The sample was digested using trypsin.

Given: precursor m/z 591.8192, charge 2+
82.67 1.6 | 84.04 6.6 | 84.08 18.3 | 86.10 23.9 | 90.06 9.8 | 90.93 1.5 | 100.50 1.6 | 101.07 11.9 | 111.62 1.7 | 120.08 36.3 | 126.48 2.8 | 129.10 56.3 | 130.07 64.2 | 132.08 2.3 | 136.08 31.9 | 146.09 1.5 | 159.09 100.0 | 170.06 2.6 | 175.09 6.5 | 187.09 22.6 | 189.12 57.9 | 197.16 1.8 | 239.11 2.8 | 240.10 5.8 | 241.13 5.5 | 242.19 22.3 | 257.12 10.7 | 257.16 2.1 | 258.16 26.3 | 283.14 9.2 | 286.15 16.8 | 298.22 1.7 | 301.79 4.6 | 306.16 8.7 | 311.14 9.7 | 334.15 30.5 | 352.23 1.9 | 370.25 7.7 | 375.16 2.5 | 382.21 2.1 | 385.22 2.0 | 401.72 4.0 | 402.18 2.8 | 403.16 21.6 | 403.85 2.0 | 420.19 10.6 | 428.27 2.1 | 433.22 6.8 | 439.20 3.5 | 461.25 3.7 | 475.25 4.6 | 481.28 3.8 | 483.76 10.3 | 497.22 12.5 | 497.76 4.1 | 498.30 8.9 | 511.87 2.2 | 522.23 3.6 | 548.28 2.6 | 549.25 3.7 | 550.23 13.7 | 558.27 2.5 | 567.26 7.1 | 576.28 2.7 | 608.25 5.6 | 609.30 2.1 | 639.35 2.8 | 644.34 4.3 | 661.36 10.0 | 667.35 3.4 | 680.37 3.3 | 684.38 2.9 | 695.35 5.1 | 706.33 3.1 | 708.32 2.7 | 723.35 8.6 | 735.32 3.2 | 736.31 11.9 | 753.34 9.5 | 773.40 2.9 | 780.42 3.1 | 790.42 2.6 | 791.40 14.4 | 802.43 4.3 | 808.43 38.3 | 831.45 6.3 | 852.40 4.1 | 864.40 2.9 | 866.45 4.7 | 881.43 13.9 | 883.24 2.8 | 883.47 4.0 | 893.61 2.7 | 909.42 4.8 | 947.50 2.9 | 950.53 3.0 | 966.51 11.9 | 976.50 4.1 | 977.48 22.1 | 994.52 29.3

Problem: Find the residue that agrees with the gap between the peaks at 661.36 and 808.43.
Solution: The distance between the peaks is 147.07, which fits the residue mass of phenylalanine (F), 147.07.

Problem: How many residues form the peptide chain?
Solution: Residues: 9.

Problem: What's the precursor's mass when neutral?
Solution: 1181.624 Da, calculated as (m/z − 1.00728) × 2.

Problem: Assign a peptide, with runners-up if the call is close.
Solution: LKQQYFWVA
How sure: high, 99%

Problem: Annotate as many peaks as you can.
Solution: 84.04 [imm(Q-NH3)], 84.08 [imm(K-NH3)], 86.10 [imm(L/I)], 90.06 [y1], 101.07 [imm(Q)], 120.08 [imm(F)], 136.08 [imm(Y)], 159.09 [imm(W)], 189.12 [y2], 242.19 [b2], 257.12 [int QQ], 257.16 [int KQ], 258.16 [int WV-CO], 283.14 [int YF-CO], 286.15 [int WV], 306.16 [int FW-CO], 311.14 [int YF], 334.15 [int FW], 352.23 [b3-H2O], 370.25 [b3], 385.22 [int KQQ], 420.19 [int QQY], 433.22 [int FWV], 439.20 [int QYF], 481.28 [b4-NH3], 497.76 [b7(2+)], 498.30 [b4], 548.28 [int KQQY], 644.34 [b5-NH3], 661.36 [b5], 790.42 [b6-H2O], 791.40 [b6-NH3], 808.43 [b6], 976.50 [b7-H2O], 977.48 [b7-NH3], 994.52 [b7]